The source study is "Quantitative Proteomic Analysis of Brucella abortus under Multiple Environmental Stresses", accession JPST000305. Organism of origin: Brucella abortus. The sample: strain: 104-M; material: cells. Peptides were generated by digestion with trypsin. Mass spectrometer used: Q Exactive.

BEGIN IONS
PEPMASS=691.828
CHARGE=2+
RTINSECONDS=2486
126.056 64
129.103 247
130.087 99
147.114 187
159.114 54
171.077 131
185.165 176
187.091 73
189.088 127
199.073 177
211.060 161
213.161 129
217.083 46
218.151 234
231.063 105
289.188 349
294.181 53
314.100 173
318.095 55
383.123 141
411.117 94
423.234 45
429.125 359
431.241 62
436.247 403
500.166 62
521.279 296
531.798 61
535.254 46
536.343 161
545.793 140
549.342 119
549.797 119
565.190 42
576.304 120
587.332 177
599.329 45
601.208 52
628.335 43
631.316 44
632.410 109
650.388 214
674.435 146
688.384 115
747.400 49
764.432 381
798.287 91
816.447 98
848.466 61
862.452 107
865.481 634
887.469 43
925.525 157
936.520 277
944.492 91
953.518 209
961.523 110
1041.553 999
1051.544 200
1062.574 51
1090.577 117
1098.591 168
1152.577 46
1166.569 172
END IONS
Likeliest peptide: ESDDATNTLFAAK (almost certain)
Formula: C58H91N15O24 | Calculated mass: 1381.6361 Da | Matched intensity: 44% | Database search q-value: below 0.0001 | Protein's organism: Brucella abortus
Labelled peaks: 147.114 (y1), 218.151 (y2), 289.188 (y3), 549.342 (y5), 650.388 (y6), 764.432 (y7), 865.481 (y8), 936.520 (y9), 1051.544 (y10), 1166.569 (y11), 217.083 (b2), 129.103 (y1-H2O), 130.087 (y1-NH3), 747.400 (y7-NH3), 199.073 (b2-H2O), 314.100 (b3-H2O), 429.125 (b4-H2O), 500.166 (b5-H2O), 601.208 (b6-H2O), 189.088 (a2), 231.063 (internal-DD), 318.095 (internal-SDD)
Further peaks fit a co-eluting peptide: VLQPGAQTPMLAR, 2+, precursor 691.39. Ions: 213.161 (b2), 587.332 (y5), 688.384 (y6), 816.447 (y7), 1041.553 (y10)